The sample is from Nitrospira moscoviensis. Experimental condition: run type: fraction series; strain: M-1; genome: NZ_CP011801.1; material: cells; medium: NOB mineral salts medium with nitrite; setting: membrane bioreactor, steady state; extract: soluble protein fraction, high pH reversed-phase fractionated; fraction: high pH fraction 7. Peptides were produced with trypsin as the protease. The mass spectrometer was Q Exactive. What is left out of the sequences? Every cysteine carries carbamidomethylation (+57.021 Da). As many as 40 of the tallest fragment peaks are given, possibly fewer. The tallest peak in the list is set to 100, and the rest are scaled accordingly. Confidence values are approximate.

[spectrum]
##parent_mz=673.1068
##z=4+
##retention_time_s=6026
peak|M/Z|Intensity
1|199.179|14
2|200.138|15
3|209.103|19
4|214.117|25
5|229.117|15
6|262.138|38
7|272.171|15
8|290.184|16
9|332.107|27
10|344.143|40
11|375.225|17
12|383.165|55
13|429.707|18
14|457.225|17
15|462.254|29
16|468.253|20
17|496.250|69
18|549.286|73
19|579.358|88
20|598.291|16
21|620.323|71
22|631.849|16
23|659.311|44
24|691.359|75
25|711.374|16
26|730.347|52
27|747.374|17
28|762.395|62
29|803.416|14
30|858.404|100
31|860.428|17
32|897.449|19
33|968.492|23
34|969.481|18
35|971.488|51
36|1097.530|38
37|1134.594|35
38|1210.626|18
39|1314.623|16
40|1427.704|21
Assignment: SSAHIYAQIIDDIKGTTLAAASSLDK - near certain
Modifications: none
Monoisotopic mass: 2688.3970 Da
Error: +0.4 ppm
Share of listed intensity explained: 73%
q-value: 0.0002
Protein: Large ribosomal subunit protein uL18 (rplR, A0A0K2G9N2)
Position in protein: 35-60
Organism: Nitrospira moscoviensis
Precursor neutral mass: 2688.398 Da
Annotation:
internal AH	209.103
internal AAA	214.117
internal ID	229.117
y2	262.138
internal IDD	344.143
y3	375.225
b4	383.165
b8++	429.707
internal IIDD	457.225
y4	462.254
a5	468.253
b5	496.250
y5	549.286
y6	620.323
y13++	631.849
b6	659.311
y7	691.359
b7	730.347
y8	762.395
y16++	803.416
b8	858.404
b9	971.488
y12	1134.594
b12	1314.623
b13	1427.704